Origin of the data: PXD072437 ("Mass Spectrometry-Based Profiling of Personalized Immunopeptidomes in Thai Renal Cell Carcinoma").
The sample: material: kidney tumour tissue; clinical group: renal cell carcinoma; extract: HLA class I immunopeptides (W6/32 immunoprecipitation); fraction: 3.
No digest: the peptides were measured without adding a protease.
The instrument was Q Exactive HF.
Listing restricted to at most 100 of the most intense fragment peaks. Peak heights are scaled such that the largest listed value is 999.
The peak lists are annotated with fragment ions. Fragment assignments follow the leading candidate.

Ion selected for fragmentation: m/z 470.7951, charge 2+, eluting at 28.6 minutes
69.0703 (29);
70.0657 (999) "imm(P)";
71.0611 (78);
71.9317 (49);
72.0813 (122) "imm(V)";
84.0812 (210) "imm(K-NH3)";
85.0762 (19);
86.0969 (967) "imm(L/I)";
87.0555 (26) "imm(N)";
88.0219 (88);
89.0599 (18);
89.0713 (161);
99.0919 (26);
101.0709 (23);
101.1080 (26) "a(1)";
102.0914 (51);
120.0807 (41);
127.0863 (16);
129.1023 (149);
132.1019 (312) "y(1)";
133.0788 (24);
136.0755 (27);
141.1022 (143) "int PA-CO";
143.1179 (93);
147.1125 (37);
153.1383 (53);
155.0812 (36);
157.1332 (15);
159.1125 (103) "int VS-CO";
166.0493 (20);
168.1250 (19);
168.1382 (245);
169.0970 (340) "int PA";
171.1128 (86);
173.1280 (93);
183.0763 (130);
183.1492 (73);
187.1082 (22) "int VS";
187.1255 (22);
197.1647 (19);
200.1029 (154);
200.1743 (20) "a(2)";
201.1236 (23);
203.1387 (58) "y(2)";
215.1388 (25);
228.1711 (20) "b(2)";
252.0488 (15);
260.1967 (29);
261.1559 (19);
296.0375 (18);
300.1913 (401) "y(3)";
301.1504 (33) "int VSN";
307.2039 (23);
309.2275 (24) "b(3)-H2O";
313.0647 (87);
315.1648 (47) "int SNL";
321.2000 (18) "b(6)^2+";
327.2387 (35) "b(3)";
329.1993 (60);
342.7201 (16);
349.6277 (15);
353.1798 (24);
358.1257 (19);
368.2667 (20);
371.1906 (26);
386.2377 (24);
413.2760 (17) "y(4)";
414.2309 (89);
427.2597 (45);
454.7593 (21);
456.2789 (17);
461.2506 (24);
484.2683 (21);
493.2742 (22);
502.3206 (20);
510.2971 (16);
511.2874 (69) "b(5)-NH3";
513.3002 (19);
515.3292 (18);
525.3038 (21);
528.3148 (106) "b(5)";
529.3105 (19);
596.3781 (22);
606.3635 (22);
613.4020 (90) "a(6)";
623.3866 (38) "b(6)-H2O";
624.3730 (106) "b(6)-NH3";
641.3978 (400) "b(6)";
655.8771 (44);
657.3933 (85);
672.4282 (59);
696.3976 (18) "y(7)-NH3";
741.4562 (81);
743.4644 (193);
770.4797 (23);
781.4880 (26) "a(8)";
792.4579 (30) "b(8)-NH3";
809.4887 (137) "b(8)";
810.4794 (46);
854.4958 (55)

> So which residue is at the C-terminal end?
Leucine or isoleucine, symbol L/I.

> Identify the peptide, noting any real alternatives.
{"KVVSNLPAI": "confident"}

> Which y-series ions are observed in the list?
y1, y2, y3 and y4.

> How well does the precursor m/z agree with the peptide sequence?
Calculated m/z: 470.7949; error: +0.4 ppm.

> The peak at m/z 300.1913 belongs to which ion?
The ion y(3) gives the peak at m/z 300.1913; it corresponds to the last 3 residues (PAI), charge 1+.

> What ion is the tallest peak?
The peak at m/z 70.0657 comes from imm(P), that is, the immonium ion of proline.